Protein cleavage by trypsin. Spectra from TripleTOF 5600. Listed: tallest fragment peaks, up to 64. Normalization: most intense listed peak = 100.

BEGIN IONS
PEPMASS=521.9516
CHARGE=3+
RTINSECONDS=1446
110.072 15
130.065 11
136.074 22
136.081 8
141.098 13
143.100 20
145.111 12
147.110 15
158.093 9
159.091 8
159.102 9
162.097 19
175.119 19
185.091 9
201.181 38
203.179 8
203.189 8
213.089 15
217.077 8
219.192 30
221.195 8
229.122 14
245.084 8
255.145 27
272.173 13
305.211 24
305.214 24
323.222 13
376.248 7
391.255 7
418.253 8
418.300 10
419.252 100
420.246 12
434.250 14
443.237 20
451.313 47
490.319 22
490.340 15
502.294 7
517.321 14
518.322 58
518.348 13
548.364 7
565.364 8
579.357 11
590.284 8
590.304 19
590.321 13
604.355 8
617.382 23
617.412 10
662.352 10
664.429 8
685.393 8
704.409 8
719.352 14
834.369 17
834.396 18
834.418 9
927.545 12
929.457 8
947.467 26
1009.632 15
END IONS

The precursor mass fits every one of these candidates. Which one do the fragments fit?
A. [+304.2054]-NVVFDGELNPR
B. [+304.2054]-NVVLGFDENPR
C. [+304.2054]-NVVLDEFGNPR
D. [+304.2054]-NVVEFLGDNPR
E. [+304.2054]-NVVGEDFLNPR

It's C: [+304.2054]-NVVLDEFGNPR.

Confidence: 0.99
Explained peaks:
158.09: y1-NH3
175.12: y1
255.15: y2-NH3
272.17: y2
305.21: whole tag
391.26: a1
419.25: b1
443.24: y4
518.32: b2
590.30: y5
617.38: b3
719.35: y6
834.37: y7
929.46: y8-H2O
947.47: y8